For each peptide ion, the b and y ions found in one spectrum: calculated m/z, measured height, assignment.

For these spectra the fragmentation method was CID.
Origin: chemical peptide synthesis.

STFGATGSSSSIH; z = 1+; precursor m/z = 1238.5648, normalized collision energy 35
443.225 <22> [y4]
464.214 <4> [b5]
530.257 <24> [y5]
565.262 <4> [b6]
617.289 <35> [y6]
674.310 <67> [y7]
709.315 <6> [b8]
775.358 <100> [y8]
796.347 <12> [b9]
846.395 <35> [y9]
883.379 <6> [b10]
903.417 <100> [y10]
970.411 <6> [b11]
1050.485 <65> [y11]
1083.495 <49> [b12]
1151.533 <8> [y12]

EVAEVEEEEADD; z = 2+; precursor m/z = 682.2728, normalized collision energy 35
229.118 <5> [b2]
249.072 <28> [y2]
300.155 <8> [b3]
320.109 <15> [y3]
429.198 <38> [b4]
449.151 <18> [y4]
528.266 <96> [b5]
578.194 <33> [y5]
657.309 <100> [b6]
707.237 <80> [y6]
786.352 <52> [b7]
836.279 <99> [y7]
915.394 <49> [b8]
935.348 <16> [y8]
1044.437 <68> [b9]
1064.390 <18> [y9]
1115.474 <49> [b10]
1135.427 <4> [y10]
1230.501 <38> [b11]

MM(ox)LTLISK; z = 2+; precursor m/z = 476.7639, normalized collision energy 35
147.113 <2> [y1]
234.145 <12> [y2]
279.083 <26> [b2]
347.229 <8> [y3]
392.167 <16> [b3]
411.244 <8> [y7(2+)]
460.313 <9> [y4]
493.215 <2> [b4]
561.361 <35> [y5]
606.299 <3> [b5]
674.445 <100> [y6]
719.383 <7> [b6]
806.415 <3> [b7]
821.480 <15> [y7]

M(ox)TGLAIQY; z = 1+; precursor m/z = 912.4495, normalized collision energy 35
306.112 <3> [b3]
310.140 <11> [y2]
419.196 <11> [b4]
423.224 <8> [y3]
490.233 <45> [b5]
494.261 <16> [y4]
603.317 <71> [b6]
607.345 <3> [y5]
664.366 <13> [y6]
731.376 <100> [b7]

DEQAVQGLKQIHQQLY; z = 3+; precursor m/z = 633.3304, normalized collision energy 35
182.081 <2> [y1]
245.077 <2> [b2]
295.165 <2> [y2]
373.135 <1> [b3]
444.173 <2> [b4]
529.293 <2> [y8(2+)]
543.241 <3> [b5]
614.346 <2> [y10(2+)]
678.375 <2> [y11(2+)]
728.321 <5> [b7]
738.384 <2> [b13(2+)]
763.428 <7> [y13(2+)]
802.413 <20> [b14(2+)]
827.457 <9> [y14(2+)]
841.405 <2> [b8]
858.955 <100> [b15(2+)]

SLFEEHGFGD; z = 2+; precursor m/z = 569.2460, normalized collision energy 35
191.066 <9> [y2]
201.123 <14> [b2]
338.135 <3> [y3]
348.192 <6> [b3]
372.172 <2> [b6(2+)]
395.156 <4> [y4]
469.188 <83> [y8(2+)]
474.217 <10> [b8(2+)]
477.234 <9> [b4]
502.727 <21> [b9(2+)]
525.730 <10> [y9(2+)]
532.215 <13> [y5]
606.277 <2> [b5]
661.258 <11> [y6]
743.336 <3> [b6]
790.300 <24> [y7]
800.357 <2> [b7]
937.369 <100> [y8]
947.426 <38> [b8]
1004.447 <8> [b9]

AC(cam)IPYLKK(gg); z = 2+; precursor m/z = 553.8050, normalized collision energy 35
232.075 <23> [b2]
261.156 <3> [y1]
345.159 <24> [b3]
381.729 <1> [y5(2+)]
389.251 <5> [y2]
438.271 <5> [y6(2+)]
502.335 <4> [y3]
518.286 <3> [y7(2+)]
605.275 <1> [b5]
665.398 <4> [y4]
718.359 <4> [b6]
762.451 <100> [y5]
846.454 <2> [b7]
875.535 <12> [y6]

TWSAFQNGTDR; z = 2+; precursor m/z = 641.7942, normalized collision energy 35
288.134 <31> [b2]
290.146 <2> [y2]
375.166 <6> [b3]
391.194 <3> [y3]
419.196 <2> [y7(2+)]
446.203 <3> [b4]
448.215 <10> [y4]
498.231 <4> [y9(2+)]
562.258 <19> [y5]
591.270 <5> [y10(2+)]
593.272 <7> [b5]
690.317 <25> [y6]
721.330 <5> [b6]
835.373 <3> [b7]
837.385 <30> [y7]
892.395 <2> [b8]
908.422 <21> [y8]
995.454 <100> [y9]
1108.469 <3> [b10]

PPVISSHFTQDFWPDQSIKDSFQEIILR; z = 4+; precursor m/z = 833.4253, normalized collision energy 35
288.203 <1> [y2]
294.181 <1> [b3]
359.698 <4> [b7(2+)]
401.287 <2> [y3]
407.265 <3> [b4]
433.232 <6> [b8(2+)]
454.598 <2> [y11(3+)]
459.774 <2> [y7(2+)]
483.756 <7> [b9(2+)]
494.297 <1> [b5]
514.371 <6> [y4]
526.295 <1> [y13(3+)]
547.785 <8> [b10(2+)]
564.637 <2> [y14(3+)]
581.329 <5> [b6]
596.988 <9> [y15(3+)]
605.299 <35> [b11(2+)]
624.851 <3> [y10(2+)]
643.414 <6> [y5]
659.014 <9> [y16(3+)]
678.833 <22> [b12(2+)]
681.393 <2> [y11(2+)]
718.388 <13> [b7]
724.909 <5> [y12(2+)]
737.701 <2> [b19(3+)]
746.379 <3> [y18(3+)]
771.472 <17> [y6]
776.043 <7> [b20(3+)]
788.938 <24> [y13(2+)]
805.053 <17> [b21(3+)]
820.399 <5> [b14(2+)]
822.748 <3> [y20(3+)]
846.452 <5> [y14(2+)]
865.457 <7> [b8]
871.771 <2> [y21(3+)]
877.912 <6> [b15(2+)]
894.978 <100> [y15(2+)]
896.763 <5> [b23(3+)]
917.457 <1> [y22(3+)]
918.541 <5> [y7]
939.777 <4> [b24(3+)]
941.942 <3> [b16(2+)]
946.468 <3> [y23(3+)]
966.504 <4> [b9]
975.479 <4> [y24(3+)]
977.471 <6> [b25(3+)]
985.458 <5> [b17(2+)]
988.018 <44> [y16(2+)]
1005.573 <7> [y8]
1013.173 <5> [y25(3+)]
1015.166 <5> [b26(3+)]
1042.000 <1> [b18(2+)]
1046.196 <10> [y26(3+)]
1052.861 <2> [b27(3+)]
1061.552 <22> [y17(2+)]
1078.547 <22> [y27(3+)]
1094.563 <2> [b10]
1106.047 <2> [b19(2+)]
1119.066 <24> [y18(2+)]
1120.600 <23> [y9]
1163.561 <3> [b20(2+)]
1183.095 <13> [y19(2+)]
1209.590 <2> [b11]
1233.619 <20> [y20(2+)]
1248.695 <5> [y10]
1307.153 <2> [y21(2+)]
1356.658 <4> [b12]
1519.256 <1> [y25(2+)]
1542.738 <3> [b13]